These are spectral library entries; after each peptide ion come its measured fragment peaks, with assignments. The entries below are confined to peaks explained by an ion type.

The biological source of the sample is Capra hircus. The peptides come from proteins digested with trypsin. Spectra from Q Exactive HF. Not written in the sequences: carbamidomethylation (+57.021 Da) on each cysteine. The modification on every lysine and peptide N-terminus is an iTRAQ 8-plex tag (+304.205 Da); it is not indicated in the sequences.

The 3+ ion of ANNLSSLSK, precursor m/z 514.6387
BEGIN PEAKS
(305.209, 12) <cleaved tag>
(348.251, 2) <a1>
(376.246, 35) <b1>
(451.314, 25) <y1>
(462.294, 4) <a2>
(490.289, 43) <b2>
(538.346, 46) <y2>
(576.334, 10) <a3>
(587.307, 8) <b3-NH3>
(604.331, 100) <b3>
(651.434, 7) <y3>
(689.419, 4) <a4>
(717.419, 9) <b4>
(738.461, 8) <y4>
(786.448, 6) <b5-H2O>
(804.450, 4) <b5>
(825.498, 9) <y5>
(873.468, 12) <b6-H2O>
(891.475, 3) <b6>
END PEAKS
Assignment confidence: almost certain

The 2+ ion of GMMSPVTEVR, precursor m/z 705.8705
BEGIN PEAKS
(104.053, 14) <imm. M>
(112.087, 10) <imm. R-NH3>
(158.092, 22) <y1-NH3>
(169.133, 18) <int(PV-CO)>
(175.119, 99) <y1>
(197.128, 13) <int(PV)>
(231.098, 18) <int(TE)>
(257.161, 25) <y2-NH3>
(274.188, 100) <y2>
(280.166, 17) <int(PVT-H2O)>
(298.176, 15) <int(PVT)>
(362.230, 68) <b1>
(403.231, 9) <y3>
(427.219, 20) <int(PVTE)>
(465.275, 25) <a2>
(487.252, 12) <y4-NH3>
(493.270, 44) <b2>
(504.275, 12) <y4>
(596.315, 13) <a3>
(624.309, 29) <b3>
(683.360, 23) <y6-NH3>
(693.333, 26) <b4-H2O>
(700.399, 36) <y6>
(711.341, 44) <b4>
(787.428, 30) <y7>
(907.464, 16) <b6>
(918.470, 32) <y8>
(990.501, 9) <b7-H2O>
(1049.511, 23) <y9>
(1137.554, 9) <b8>
END PEAKS
Assignment confidence: almost certain

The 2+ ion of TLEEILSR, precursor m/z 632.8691
BEGIN PEAKS
(102.055, 21) <imm. E>
(112.087, 17) <imm. R-NH3>
(158.092, 23) <y1-NH3>
(175.119, 100) <y1>
(245.125, 37) <y2-NH3>
(262.150, 33) <y2>
(305.209, 19) <cleaved tag>
(358.208, 19) <y3-NH3>
(372.176, 32) <int(LEE)>
(375.235, 20) <y3>
(406.254, 19) <b1>
(488.317, 61) <y4>
(519.341, 18) <b2>
(599.346, 15) <y5-H2O>
(617.364, 42) <y5>
(623.863, 12) <parent-H2O 2+>
(648.378, 41) <b3>
(728.400, 14) <y6-H2O>
(746.409, 38) <y6>
(749.435, 12) <a4>
(777.423, 77) <b4>
(859.478, 56) <y7>
(890.504, 30) <b5>
END PEAKS
Assignment confidence: almost certain

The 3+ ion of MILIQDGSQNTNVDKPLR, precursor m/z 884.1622
BEGIN PEAKS
(101.071, 17) <imm. Q>
(104.053, 6) <imm. M>
(175.119, 31) <y1>
(199.181, 14) <int(IL-CO)>
(227.175, 15) <int(IL)>
(242.151, 6) <int(IQ)>
(244.094, 8) <int(QD)>
(357.178, 6) <int(IQD)>
(368.231, 11) <y3-NH3>
(385.256, 41) <y3>
(408.252, 13) <a1>
(409.280, 51) <y4 2+>
(436.249, 100) <b1>
(521.337, 15) <a2>
(548.335, 18) <int(DK)>
(549.333, 69) <b2>
(634.423, 8) <a3>
(662.418, 72) <b3>
(775.501, 29) <b4>
(800.528, 6) <y4-NH3>
(816.951, 11) <y12 2+>
(817.556, 60) <y4>
(903.562, 11) <b5>
(932.579, 16) <y5>
(995.030, 6) <y15 2+>
(1018.579, 13) <b6>
(1031.649, 8) <y6>
(1051.563, 6) <y16 2+>
(1075.621, 5) <b7>
(1144.645, 5) <b8-H2O>
(1145.687, 16) <y7>
(1173.647, 5) <b16-NH3 2+>
(1246.751, 14) <y8>
(1360.782, 12) <y9>
(1632.897, 9) <y12>
(1747.916, 8) <y13>
END PEAKS
Assignment confidence: almost certain